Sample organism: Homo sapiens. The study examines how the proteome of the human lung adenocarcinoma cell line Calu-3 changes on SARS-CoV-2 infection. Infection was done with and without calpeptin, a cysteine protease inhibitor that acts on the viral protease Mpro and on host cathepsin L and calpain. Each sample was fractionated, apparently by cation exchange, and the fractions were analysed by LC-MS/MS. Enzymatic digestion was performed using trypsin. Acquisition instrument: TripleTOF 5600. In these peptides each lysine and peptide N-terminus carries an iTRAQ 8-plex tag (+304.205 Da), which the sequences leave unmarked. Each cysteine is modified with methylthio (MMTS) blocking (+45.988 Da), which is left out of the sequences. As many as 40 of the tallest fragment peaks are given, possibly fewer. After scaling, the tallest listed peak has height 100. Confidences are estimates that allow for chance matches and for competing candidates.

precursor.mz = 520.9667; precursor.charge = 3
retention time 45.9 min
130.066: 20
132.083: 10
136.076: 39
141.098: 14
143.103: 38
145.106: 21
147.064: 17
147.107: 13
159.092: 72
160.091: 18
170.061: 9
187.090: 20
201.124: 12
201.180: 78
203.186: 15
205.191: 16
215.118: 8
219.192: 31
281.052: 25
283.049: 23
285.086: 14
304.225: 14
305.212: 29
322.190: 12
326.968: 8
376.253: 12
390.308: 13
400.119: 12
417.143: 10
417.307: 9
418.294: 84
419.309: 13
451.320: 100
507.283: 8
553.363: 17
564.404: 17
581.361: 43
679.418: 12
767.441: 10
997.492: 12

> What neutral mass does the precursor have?
A neutral mass of 1559.878 Da follows from (m/z − 1.00728) × 3.

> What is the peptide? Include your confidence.
LYWDDLK
ID confidence: 99%
Close rivals: nothing close

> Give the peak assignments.
451.320 -> y1+ | 418.294 -> b1+ | 159.092 -> W immonium | 581.361 -> b2+ | 136.076 -> Y immonium | 305.212 -> tag ion | 564.404 -> y2+ | 553.363 -> a2+ | 997.492 -> b5+ | 417.143 -> WDD internal | 767.441 -> b3+

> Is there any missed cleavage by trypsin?
Count: 0.

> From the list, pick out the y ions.
y1 and y2.